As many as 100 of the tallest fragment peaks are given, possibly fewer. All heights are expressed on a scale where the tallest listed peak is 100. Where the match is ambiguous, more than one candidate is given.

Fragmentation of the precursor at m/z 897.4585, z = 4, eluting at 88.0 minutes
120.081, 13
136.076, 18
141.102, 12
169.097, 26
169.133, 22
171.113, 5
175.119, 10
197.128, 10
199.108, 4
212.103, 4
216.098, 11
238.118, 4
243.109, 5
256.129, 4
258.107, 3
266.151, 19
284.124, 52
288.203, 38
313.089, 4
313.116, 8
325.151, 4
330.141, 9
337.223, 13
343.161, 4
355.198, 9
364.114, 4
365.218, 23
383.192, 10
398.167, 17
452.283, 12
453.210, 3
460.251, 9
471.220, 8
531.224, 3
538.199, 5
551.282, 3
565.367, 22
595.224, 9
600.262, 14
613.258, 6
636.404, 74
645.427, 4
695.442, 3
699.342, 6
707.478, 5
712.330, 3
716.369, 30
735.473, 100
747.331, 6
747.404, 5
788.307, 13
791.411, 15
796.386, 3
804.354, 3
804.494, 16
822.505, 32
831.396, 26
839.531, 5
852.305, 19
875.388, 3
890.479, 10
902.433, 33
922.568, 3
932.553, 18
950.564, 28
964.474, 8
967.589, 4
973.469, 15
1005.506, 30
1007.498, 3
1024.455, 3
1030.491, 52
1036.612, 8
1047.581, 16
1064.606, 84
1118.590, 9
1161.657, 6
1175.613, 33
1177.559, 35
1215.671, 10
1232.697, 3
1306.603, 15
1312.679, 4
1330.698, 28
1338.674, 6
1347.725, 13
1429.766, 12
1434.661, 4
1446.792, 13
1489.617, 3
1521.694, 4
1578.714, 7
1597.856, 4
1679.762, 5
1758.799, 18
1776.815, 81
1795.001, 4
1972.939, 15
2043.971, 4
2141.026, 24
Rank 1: [+304.2071]-FLAVSQNPADVPAPVPTGSQEFGAADQQGDLR - 0.99
Calculated monoisotopic mass: 3585.8024 Da; Mass error: +0.7 ppm; Intensity explained: 82%; Cleavages seen: 28 of 31; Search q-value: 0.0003; Protein: Golgin subfamily A member 2 (Golga2, Q62839); Organism: Rattus norvegicus; Observed mass: 3585.805 Da
Peak assignments:
immonium F	120.081
PA-CO internal	141.102
PA internal	169.097
VP-CO internal	169.133
AV internal	171.113
y1+	175.119
VP internal	197.128
PT internal	199.108
NP internal	212.103
SQ internal	216.098
PTG-H2O internal	238.118
QN internal	243.109
PTG internal	256.129
QE internal	258.107
PAP internal	266.151
PAD internal	284.124
y2+	288.203
SQN internal	330.141
PTGS internal	343.161
VPTG internal	355.198
VPAP internal	365.218
PADV internal	383.192
NPAD internal	398.167
b1+	452.283
y4+	460.251
PTGSQ internal	471.220
PADVPA internal	551.282
b2+	565.367
PTGSQE internal	600.262
b3+	636.404
y6-NH3+	699.342
a4+	707.478
y6+	716.369
b4+	735.473
b5-H2O+	804.494
b5+	822.505
y7+	831.396
y8+	902.433
a6+	922.568
b6-H2O+	932.553
b6+	950.564
y9+	973.469
y10+	1030.491
a7+	1036.612
b7-NH3+	1047.581
b7+	1064.606
b8+	1161.657
y11+	1177.559
b9-NH3+	1215.671
b9+	1232.697
y12+	1306.603
b10-NH3+	1330.698
b10+	1347.725
b11-NH3+	1429.766
y13+	1434.661
b11+	1446.792
y14+	1521.694
y15+	1578.714
b13-NH3+	1597.856
y16+	1679.762
y17-H2O+	1758.799
y17+	1776.815
y19+	1972.939
y20+	2043.971
y21+	2141.026

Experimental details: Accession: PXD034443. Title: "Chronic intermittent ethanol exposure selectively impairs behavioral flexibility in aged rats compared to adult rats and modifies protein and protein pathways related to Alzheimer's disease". Origin (species): Rattus norvegicus. Sample conditions: material: hippocampus; time: aged (70 weeks old at start); tmt mix: ethanol gavage and water gavage rats; fraction: 2. The sample was digested using trypsin. Source instrument: Q Exactive HF.